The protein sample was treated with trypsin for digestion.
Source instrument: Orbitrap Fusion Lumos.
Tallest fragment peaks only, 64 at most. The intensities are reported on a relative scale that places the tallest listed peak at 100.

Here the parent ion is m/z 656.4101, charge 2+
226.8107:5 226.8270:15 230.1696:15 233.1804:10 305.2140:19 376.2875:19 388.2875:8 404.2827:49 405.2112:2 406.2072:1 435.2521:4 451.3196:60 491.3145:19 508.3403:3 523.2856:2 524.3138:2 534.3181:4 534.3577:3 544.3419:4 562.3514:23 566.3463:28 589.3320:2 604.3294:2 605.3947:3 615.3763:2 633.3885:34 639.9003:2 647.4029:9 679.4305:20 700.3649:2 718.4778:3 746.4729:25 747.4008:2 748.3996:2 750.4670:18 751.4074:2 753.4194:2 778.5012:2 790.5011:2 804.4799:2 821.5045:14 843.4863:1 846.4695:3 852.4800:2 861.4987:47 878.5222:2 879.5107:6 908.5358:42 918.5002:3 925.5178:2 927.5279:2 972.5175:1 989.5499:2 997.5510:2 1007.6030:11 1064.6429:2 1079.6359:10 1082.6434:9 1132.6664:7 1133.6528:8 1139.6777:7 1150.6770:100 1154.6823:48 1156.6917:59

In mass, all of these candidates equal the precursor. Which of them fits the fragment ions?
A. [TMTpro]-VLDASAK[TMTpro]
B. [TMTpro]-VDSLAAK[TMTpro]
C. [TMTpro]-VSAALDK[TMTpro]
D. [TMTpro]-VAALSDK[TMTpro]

C, that is, [TMTpro]-VSAALDK[TMTpro]. Looking at matched b and y ions, we get 4 for A, 4 for B, 12 for C and 6 for D.

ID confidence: confident, 99%
Fragment annotation: y1+ (451.32), b1+ (404.28), b6+ (861.50), y6+ (908.54), b4+ (633.39), y2+ (566.35), b5+ (746.47), b3+ (562.35), y3+ (679.43), intact tag (305.21), a1+ (376.29), b2+ (491.31), y4+ (750.47), y5+ (821.50), parent-H2O++ (647.40), b3-H2O+ (544.34), a4+ (605.39), a3+ (534.36), a5+ (718.48), b4-H2O+ (615.38), y5-NH3+ (804.48), b6-H2O+ (843.49)